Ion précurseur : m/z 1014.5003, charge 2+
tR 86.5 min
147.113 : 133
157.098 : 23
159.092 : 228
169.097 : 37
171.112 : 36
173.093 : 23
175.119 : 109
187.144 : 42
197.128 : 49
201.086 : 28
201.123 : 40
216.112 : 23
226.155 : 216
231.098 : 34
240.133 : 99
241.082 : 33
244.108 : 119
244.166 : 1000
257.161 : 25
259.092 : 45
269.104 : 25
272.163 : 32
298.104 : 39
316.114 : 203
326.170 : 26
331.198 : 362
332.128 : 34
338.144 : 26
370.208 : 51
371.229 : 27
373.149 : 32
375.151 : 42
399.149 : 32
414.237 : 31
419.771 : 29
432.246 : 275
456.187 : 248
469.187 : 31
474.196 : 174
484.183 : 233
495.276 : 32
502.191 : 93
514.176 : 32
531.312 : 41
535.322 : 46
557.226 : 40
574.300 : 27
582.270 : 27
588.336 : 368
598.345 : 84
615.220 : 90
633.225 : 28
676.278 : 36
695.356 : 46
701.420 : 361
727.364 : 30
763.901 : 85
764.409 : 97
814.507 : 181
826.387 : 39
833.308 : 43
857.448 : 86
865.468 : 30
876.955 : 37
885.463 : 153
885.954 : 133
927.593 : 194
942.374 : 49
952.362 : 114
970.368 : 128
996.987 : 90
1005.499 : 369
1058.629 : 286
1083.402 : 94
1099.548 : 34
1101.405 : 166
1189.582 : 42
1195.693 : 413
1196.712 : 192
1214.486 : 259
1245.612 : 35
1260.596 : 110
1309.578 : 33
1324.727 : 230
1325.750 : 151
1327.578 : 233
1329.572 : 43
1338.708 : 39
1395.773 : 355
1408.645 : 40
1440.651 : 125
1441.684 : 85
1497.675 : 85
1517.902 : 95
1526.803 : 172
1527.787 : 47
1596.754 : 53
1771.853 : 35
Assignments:
- 147.113: y1
- 157.098: int(GV)
- 159.092: W immonium
- 171.112: int(LG)
- 173.093: int(AE-28)
- 201.086: int(AE)
- 201.123: int(VT)
- 216.112: int(GW-28)
- 226.155: y2-18
- 231.098: a2
- 241.082: b2-18
- 244.108: int(GW)
- 244.166: y2
- 259.092: b2
- 269.104: int(HM)
- 298.104: b3-18
- 316.114: b3
- 331.198: y3
- 332.128: int(MAE)
- 338.144: int(AEH)
- 371.229: int(LGVT)
- 373.149: int(EGW)
- 375.151: int(GWM)
- 414.237: y4-18
- 432.246: y4
- 469.187: int(MAEH)
- 474.196: a4
- 484.183: b4-18
- 495.276: int(HMLI)
- 502.191: b4
- 531.312: y5
- 588.336: y6
- 598.345: y11^2
- 615.220: b5-18
- 633.225: b5
- 701.420: y7
- 763.901: y14^2
- 764.409: y14^2 13C
- 814.507: y8
- 833.308: b7
- 876.955: y16-17^2
- 885.463: y16^2
- 927.593: y9
- 942.374: a8
- 952.362: b8-18
- 970.368: b8
- 1005.499: prec-18^2
- 1058.629: y10
- 1083.402: b9-18
- 1101.405: b9
- 1195.693: y11
- 1214.486: b10
- 1309.578: b11-18
- 1324.727: y12
- 1327.578: b11
- 1395.773: y13
- 1440.651: b12
- 1497.675: b13
- 1526.803: y14
- 1596.754: b14
Proposed peptide: EEGWMAEHMLILGVTSPK
Conf.: firm, 99%
Could also be: none in contention
Mods: none
Calculated monoisotopic mass: 2026.9856 Da
Mass error: +0.2 ppm
Explained intensity: 78%
Species: Myxococcus xanthus
Residues the ladder does not order: none

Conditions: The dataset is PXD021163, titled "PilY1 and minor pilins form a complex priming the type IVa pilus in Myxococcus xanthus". Species sampled: Myxococcus xanthus DK 1622. The sample: strain: DK1622 derivative. Proteins were cut into peptides with trypsin. Acquisition was done on Q Exactive.